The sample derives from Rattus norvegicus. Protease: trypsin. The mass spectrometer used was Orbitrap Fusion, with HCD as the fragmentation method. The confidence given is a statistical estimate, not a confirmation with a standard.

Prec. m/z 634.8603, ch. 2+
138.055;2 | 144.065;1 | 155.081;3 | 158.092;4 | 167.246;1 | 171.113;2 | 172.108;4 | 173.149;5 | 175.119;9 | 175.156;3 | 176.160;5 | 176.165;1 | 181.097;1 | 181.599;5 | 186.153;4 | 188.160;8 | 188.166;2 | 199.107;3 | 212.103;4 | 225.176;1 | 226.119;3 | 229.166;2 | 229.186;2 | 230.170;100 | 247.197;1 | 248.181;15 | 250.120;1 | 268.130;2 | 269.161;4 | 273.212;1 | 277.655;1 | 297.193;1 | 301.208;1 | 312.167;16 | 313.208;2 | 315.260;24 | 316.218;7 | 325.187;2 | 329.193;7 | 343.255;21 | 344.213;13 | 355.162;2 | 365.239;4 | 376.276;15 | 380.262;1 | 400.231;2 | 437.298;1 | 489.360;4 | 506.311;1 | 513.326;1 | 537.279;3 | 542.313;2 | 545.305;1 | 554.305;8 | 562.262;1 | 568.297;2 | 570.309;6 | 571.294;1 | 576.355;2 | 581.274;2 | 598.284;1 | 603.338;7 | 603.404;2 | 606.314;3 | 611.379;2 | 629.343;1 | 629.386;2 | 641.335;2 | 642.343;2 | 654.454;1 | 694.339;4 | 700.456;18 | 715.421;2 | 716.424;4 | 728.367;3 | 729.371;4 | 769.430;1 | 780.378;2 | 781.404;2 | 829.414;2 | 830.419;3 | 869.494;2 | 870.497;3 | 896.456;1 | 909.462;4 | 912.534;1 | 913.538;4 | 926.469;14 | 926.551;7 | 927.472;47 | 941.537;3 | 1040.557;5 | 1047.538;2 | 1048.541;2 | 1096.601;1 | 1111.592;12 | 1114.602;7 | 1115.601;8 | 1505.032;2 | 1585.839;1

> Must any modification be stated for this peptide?
Yes, the peptide bears a TMT 6/10/11-plex tag on the N-terminus.

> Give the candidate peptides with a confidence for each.
[+229.1629]-LPTSSPGAPGR
Conf.: confident

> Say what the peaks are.
* 230.170 = whole tag
* 315.260 = a1
* 343.255 = b1
* 312.167 = y3-NH3
* 926.469 = y10
* 175.119 = y1
* 554.305 = y6
* 329.193 = y3
* 158.092 = y1-NH3
* 226.119 = internal PGA
* 537.279 = y6-NH3
* 728.367 = y8
* 829.414 = y9
* 715.421 = b5
* 869.494 = b7
* 641.335 = y7
* 400.231 = y4
* 277.655 = y6++

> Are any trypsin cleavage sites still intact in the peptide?
No missed cleavages.

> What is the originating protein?
RCG59964, isoform CRA_b (rCG_59964, A6HSW9), residues 946 to 956; number of other genes with the same peptide: 8.